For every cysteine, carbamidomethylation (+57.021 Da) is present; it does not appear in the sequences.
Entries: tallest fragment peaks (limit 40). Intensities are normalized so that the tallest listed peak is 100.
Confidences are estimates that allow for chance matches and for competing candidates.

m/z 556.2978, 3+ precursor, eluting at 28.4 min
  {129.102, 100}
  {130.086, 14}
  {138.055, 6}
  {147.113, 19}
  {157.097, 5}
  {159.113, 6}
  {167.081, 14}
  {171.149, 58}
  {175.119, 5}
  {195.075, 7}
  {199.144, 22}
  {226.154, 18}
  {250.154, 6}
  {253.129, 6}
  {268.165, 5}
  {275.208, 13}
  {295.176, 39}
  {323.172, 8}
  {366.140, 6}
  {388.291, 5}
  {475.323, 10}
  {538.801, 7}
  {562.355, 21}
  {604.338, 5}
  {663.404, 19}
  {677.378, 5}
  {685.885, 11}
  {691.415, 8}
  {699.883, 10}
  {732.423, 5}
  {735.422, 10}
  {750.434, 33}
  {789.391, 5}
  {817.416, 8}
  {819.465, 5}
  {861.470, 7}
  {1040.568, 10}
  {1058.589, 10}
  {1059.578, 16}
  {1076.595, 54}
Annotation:
| m/z | ion |
|---|---|
| 147.113 | y1 |
| 275.208 | y2 |
| 388.291 | y3 |
| 475.323 | y4 |
| 562.355 | y5 |
| 663.404 | y6 |
| 750.434 | y7 |
| 1076.595 | y10 |
| 538.801 | y10^2 |
| 199.144 | b2 |
| 366.140 | b3 |
| 789.391 | b7 |
| 129.102 | y1-18 |
| 130.086 | y1-17 |
| 732.423 | y7-18 |
| 861.470 | y8-17 |
| 1058.589 | y10-18 |
| 685.885 | y13-98^2 |
| 735.422 | y14-98^2 |
| 268.165 | b3-98 |
| 691.415 | b7-98 |
| 819.465 | b8-98 |
| 171.149 | a2 |
| 226.154 | internal PK |
Proposed sequence: VVS(ph)PKPTQSTSSLKK, 99%
Mods: phosphorylation on S3
Formula: C69H124N19O26P
Calculated monoisotopic mass: 1665.8703 Da
Matched intensity: 75%
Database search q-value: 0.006
Precursor neutral mass: 1665.872 Da
Order taken from the database: P4-K5, P6-T7

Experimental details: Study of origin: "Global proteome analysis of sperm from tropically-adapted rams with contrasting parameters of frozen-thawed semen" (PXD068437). The sample derives from Ovis aries. Label-free shotgun proteomics of sperm from tropically adapted hair rams classified as high or low semen freezability based on the loss of post-thaw motility. Each ram contributed two pooled sperm samples, from odd- and even-numbered collection days, each run in technical duplicate. The aim was to find proteins linked to sperm cryotolerance. Experimental condition: strain: hair sheep. Peptides were produced with trypsin as the protease. The mass spectrometer was Q Exactive Plus.